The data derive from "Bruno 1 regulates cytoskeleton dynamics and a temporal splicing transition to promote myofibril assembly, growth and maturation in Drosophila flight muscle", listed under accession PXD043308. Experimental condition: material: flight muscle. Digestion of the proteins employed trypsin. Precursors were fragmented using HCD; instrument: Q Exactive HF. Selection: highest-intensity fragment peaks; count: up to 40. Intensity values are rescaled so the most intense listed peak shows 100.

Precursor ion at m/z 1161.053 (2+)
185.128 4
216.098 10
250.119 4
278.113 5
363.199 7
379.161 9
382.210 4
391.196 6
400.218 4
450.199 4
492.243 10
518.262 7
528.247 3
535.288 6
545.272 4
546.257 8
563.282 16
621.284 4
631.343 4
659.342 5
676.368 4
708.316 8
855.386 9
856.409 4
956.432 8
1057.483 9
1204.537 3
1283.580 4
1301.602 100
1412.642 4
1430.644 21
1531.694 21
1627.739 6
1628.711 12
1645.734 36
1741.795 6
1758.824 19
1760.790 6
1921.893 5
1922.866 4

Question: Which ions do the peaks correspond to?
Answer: [(363.199, "y3+"), (492.243, "y4+"), (621.284, "y5+"), (708.316, "y6+"), (855.386, "y7+"), (956.432, "y8+"), (1057.483, "y9+"), (1301.602, "y11+"), (1430.644, "y12+"), (1531.694, "y13+"), (1645.734, "y14+"), (1758.824, "y15+"), (1921.893, "y16+"), (185.128, "b2+"), (400.218, "b4+"), (563.282, "b5+"), (676.368, "b6+"), (1283.580, "y11-H2O+"), (1412.642, "y12-H2O+"), (1627.739, "y14-H2O+"), (1628.711, "y14-NH3+"), (1741.795, "y15-NH3+"), (382.210, "b4-H2O+"), (545.272, "b5-H2O+"), (546.257, "b5-NH3+"), (659.342, "b6-NH3+"), (535.288, "a5+"), (216.098, "int. TN"), (250.119, "int. NY-CO"), (278.113, "int. NY"), (379.161, "int. TNY"), (391.196, "int. NYL")]

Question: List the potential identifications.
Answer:
1) ALTNYLNTEPFTTFSEETSR: 99%

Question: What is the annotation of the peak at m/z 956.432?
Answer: The ion observed at m/z 956.432 is y8+. It represents the last 8 residues (TFSEETSR), charge 1+.